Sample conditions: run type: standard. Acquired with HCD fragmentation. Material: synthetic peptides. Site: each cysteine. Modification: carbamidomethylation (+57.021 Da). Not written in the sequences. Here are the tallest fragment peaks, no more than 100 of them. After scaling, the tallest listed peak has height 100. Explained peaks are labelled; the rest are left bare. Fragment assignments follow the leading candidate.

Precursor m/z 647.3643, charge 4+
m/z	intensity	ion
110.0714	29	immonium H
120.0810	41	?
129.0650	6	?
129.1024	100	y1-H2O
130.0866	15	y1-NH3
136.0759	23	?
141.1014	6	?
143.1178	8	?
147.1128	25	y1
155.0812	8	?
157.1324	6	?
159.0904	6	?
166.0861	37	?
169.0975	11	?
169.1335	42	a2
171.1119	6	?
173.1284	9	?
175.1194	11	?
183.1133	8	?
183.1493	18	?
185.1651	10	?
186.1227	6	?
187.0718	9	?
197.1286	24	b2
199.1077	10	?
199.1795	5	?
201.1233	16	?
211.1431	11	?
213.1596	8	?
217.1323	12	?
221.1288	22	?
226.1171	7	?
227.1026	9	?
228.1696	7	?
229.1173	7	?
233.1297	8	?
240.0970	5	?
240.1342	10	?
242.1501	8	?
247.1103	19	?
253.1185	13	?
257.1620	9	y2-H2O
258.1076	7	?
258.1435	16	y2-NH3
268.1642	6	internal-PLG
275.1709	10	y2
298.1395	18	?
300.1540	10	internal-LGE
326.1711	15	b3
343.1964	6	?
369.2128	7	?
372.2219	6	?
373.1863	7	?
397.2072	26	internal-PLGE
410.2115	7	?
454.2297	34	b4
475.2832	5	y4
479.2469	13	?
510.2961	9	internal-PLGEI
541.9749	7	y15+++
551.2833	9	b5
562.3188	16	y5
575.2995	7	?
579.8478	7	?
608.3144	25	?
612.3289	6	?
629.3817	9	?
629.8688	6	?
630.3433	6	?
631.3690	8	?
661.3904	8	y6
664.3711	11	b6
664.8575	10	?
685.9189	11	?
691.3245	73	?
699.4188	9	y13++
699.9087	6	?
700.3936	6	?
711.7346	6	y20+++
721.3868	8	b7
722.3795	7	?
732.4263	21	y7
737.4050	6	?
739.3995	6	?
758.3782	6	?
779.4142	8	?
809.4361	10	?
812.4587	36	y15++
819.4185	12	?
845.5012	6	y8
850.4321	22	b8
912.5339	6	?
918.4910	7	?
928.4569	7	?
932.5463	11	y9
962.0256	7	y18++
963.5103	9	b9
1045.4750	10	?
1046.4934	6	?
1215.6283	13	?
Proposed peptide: PVEQPLGEIPEKSLHSIAVSSIQK
Match confidence: 90%
Formula: C115H192N30O37
Backbone bonds with an ion: 17 of 23
Observed mass: 2585.428 Da